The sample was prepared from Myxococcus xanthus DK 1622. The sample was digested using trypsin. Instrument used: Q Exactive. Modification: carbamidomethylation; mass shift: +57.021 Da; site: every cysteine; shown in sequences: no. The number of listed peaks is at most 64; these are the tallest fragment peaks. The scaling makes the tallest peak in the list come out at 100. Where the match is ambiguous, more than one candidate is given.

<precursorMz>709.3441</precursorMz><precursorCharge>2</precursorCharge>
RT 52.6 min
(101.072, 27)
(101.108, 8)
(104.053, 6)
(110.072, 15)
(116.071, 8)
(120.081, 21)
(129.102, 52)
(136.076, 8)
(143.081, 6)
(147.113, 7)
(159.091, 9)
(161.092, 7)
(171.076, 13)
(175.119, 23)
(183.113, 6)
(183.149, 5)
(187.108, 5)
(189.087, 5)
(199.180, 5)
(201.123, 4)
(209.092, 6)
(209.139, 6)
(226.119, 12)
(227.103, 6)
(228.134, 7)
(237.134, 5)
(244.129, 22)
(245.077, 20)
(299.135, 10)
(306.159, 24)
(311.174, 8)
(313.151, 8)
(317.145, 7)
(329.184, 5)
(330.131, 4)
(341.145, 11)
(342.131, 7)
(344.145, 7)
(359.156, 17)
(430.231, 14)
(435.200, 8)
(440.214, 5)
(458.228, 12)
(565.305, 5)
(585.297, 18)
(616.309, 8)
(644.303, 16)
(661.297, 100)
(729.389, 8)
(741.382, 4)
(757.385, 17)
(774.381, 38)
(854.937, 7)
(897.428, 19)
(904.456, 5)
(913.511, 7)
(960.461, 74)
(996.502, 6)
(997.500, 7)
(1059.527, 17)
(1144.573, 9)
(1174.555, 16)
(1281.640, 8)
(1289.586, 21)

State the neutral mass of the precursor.
Applying (m/z − 1.00728) × 2 yields 1416.674 Da.

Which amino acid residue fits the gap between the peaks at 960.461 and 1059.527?
The gap equals 99.066 and corresponds to valine (V), which has a residue mass of 99.068.

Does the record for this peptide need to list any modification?
Negative.

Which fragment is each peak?
- y1 +R, 175.12
- y2 +M, 306.16
- y3 +E, 435.20
- y5 +PE, 661.30
- y6 +I, 774.38
- y7 +W, 960.46
- y8 +V, 1059.53
- y9 +D, 1174.56
- y10 +D, 1289.59
- b2 +KD, 244.13
- b3 +D, 359.16
- b4 +V, 458.23
- b5 +W, 644.30
- b6 +I, 757.39
- b2-H2O, 226.12
- b2-NH3, 227.10
- b3-H2O, 341.15
- b3-NH3, 342.13
- b4-H2O, 440.21
- a1, 101.11
- a4, 430.23
- a5, 616.31
- a6, 729.39
- int(DDV), 330.13
- immonium M, 104.05
- immonium W, 159.09

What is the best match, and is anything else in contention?
KDDVWIPEEMR [very high]

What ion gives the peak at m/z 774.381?
The peak at m/z 774.381 is the ion y6, which here means the last 6 residues (IPEEMR), charge 1+.

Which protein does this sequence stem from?
Uncharacterized protein TP-0789 domain-containing protein (MXAN_2427, Q1D9M6), residues 212 to 222.